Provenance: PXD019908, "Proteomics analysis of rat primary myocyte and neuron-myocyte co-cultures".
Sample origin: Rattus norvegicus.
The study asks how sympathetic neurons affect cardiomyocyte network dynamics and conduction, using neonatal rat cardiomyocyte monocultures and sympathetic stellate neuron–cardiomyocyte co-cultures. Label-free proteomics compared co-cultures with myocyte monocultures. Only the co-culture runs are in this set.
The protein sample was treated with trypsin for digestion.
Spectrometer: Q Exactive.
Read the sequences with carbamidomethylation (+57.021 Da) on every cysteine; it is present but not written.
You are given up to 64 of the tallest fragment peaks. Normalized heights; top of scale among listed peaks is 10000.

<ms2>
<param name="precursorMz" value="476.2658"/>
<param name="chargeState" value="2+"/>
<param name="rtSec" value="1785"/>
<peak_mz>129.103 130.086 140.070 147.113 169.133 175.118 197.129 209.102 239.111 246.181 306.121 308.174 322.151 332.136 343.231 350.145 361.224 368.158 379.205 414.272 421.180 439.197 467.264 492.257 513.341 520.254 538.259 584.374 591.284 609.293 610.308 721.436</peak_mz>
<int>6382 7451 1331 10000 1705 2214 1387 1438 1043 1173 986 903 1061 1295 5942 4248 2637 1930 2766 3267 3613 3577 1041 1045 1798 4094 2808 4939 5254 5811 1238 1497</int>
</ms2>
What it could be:
- ETHAVAPVK - near certain
Mods: none
Elemental formula: C42H70N12O13
Calculated mass: 950.5185 Da
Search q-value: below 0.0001
Species: Rattus norvegicus
Measured neutral mass: 950.517 Da
Order not shown by the fragments: E1-T2
Peak assignments:
147.113: y1
246.181: y2
343.231: y3
414.272: y4
513.341: y5
584.374: y6
721.436: y7
361.224: y7^2
368.158: b3
439.197: b4
538.259: b5
609.293: b6
129.103: y1-H2O
130.086: y1-NH3
350.145: b3-H2O
421.180: b4-H2O
520.254: b5-H2O
591.284: b6-H2O
467.264: prec-H2O^2
169.133: int. PV-CO
197.129: int. PV
209.102: int. HA
308.174: int. HAV